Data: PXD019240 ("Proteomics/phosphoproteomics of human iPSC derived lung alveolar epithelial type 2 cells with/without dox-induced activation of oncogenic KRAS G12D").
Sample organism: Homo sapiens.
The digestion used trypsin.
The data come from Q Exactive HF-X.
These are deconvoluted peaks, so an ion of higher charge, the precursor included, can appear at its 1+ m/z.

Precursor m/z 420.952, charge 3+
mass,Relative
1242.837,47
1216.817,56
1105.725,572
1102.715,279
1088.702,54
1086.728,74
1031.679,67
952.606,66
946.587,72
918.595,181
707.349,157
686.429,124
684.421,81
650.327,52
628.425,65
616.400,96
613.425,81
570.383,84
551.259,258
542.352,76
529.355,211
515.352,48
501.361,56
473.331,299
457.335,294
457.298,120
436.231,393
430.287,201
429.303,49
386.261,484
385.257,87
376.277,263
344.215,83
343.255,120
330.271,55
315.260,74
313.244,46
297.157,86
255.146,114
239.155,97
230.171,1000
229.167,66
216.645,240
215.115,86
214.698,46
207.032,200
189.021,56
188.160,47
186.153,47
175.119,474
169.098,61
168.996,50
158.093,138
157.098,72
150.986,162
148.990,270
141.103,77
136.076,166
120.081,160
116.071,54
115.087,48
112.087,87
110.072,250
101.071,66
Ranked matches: {"(tmt)-ISVVTK(tmt)R": "95%"}
Modified residues: a TMT 6/10/11-plex tag on the N-terminus and a TMT 6/10/11-plex tag on K6 | Bonds covered: 5 of 6 | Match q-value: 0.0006 | Observed mass: 1259.834 Da | Residues the ladder does not order: T5-K6
Peak labels:
112.09,R-17 immonium
158.09,y1-17
175.12,y1
230.17,whole tag
315.26,a1
343.26,b1
430.29,b2
501.36,a3
515.35,y2-17
529.36,b3
616.40,y3-17
628.43,b4
918.60,y6
1086.73,b6